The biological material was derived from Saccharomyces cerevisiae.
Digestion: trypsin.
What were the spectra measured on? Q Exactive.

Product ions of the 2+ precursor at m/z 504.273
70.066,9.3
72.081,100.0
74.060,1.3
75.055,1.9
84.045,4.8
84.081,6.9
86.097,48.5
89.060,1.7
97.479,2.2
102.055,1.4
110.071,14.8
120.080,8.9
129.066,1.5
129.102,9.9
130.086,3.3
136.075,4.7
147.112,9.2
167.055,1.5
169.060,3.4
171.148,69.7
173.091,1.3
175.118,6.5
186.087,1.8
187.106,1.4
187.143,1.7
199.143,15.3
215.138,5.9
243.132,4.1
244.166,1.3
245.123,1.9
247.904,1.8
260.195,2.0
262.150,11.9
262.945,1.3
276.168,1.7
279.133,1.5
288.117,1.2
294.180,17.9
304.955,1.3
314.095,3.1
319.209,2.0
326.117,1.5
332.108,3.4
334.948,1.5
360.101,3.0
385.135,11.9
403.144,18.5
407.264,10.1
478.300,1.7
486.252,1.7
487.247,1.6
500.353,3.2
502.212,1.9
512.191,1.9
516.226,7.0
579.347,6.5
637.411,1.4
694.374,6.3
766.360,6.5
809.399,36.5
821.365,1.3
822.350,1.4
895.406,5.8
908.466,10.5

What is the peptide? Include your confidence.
{"VVDDTAIFK": 0.99}

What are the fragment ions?
72.081 is immonium V, 74.060 is immonium T, 84.081 is immonium K-NH3, 86.097 is immonium L/I, 120.080 is immonium F, 129.102 is y1-H2O, 130.086 is y1-NH3, 147.112 is y1, 171.148 is a2, 173.091 is internal-TA, 199.143 is b2, 276.168 is y2-H2O, 288.117 is internal-DTA, 294.180 is y2, 314.095 is internal-DDT-H2O, 332.108 is internal-DDT, 403.144 is internal-DDTA, 407.264 is y3, 478.300 is y4, 579.347 is y5, 694.374 is y6, 809.399 is y7, 908.466 is y8

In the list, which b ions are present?
b2.

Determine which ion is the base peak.
m/z 72.081 is due to immonium V, that is, the immonium ion of valine.

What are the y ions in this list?
y1, y2, y3, y4, y5, y6, y7 and y8.

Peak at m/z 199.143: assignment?
m/z 199.143 represents b2, namely the first 2 residues (VV), charge 1+.